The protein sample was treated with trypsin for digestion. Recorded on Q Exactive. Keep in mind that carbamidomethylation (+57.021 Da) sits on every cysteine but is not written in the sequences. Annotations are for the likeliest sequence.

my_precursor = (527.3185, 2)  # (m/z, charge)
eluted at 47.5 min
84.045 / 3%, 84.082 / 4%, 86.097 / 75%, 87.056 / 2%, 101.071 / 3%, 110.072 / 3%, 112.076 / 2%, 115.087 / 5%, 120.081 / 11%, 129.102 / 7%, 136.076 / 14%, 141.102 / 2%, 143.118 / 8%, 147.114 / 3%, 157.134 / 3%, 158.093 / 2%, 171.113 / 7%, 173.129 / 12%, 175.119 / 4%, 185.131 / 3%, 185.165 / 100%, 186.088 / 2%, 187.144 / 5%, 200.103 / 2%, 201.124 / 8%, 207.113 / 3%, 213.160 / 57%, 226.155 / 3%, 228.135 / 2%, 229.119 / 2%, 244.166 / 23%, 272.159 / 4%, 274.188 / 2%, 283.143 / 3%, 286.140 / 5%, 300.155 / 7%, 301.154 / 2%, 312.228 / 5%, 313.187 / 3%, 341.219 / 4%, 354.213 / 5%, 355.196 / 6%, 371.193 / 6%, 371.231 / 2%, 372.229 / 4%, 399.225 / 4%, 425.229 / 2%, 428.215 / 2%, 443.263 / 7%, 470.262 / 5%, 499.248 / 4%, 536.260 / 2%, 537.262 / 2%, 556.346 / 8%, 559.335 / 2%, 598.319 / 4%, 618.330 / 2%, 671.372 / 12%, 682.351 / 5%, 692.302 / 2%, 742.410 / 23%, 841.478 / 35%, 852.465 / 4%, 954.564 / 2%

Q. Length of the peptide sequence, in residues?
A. 10 amino acid residues.

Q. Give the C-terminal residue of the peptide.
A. Lysine, symbol K.

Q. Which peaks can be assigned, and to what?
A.
ion	m/z
y(1)	147.114
y(2)	244.166
y(3)	372.229
y(4)	443.263
y(5)	556.346
y(6)	671.372
y(7)	742.410
y(8)	841.478
y(9)	954.564
b(2)	213.160
b(3)	312.228
y(1)-H2O	129.102
y(2)-H2O	226.155
y(3)-H2O	354.213
y(3)-NH3	355.196
a(2)	185.165
int VA-CO	143.118
int VA	171.113
int AQ	200.103
int DL-CO	201.124
int DL	229.119
int VAD	286.140
int ADL	300.155
int LAQ	313.187
int ADLA	371.193
int IVAD	399.225
int DLAQ	428.215
Q-NH3 immonium	84.045
K-NH3 immonium	84.082
L/I immonium	86.097
Q immonium	101.071

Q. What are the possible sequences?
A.
#1 VIVADLAQPK - almost certain

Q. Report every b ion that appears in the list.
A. b2 and b3.

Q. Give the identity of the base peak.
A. At m/z 185.165 the ion is a(2), which denotes the first 2 residues (VI), charge 1+, minus CO.

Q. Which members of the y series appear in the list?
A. y1, y2, y3, y4, y5, y6, y7, y8 and y9.

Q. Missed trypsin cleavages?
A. None were missed.